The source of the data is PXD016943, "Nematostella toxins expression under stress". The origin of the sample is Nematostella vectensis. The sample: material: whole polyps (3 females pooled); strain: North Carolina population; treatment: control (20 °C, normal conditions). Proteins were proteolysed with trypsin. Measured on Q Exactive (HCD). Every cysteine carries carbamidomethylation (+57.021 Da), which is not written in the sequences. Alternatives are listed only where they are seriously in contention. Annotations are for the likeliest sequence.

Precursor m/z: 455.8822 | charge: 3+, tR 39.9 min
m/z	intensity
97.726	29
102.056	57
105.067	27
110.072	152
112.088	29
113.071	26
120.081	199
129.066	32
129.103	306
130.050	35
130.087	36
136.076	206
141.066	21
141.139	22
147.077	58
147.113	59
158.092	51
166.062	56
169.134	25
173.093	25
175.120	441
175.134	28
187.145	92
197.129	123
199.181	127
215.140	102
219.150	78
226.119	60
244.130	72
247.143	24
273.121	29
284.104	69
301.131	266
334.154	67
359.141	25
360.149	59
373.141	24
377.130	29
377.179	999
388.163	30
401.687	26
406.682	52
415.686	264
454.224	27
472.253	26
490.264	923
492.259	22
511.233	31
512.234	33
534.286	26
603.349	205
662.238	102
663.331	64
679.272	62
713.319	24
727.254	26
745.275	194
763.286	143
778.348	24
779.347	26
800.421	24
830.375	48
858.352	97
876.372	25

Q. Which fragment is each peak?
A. {"110.07": "imm(H)", "112.09": "imm(R-NH3)", "136.08": "imm(Y)", "158.09": "y1-NH3+", "175.12": "y1+", "187.15": "int TL-CO", "197.13": "int TL-H2O", "215.14": "int TL", "273.12": "y2-NH3+", "301.13": "b2+", "360.15": "y3-NH3+", "373.14": "b7-H2O++", "377.18": "y3+", "388.16": "b3+", "472.25": "y4-H2O+", "490.26": "y4+", "603.35": "y5+", "662.24": "b6+", "745.28": "b7-H2O+", "763.29": "b7+", "858.35": "b8-H2O+", "876.37": "b8+"}

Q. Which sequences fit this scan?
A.
1. YHSCGGTLISDR (prob. 0.99)

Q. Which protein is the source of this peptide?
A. Peptidase S1 domain-containing protein (NEMVEDRAFT_v1g124772, A7SNF5), residues 40 to 51.

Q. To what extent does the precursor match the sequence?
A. We calculate m/z 455.8787, so the error is +7.7 ppm.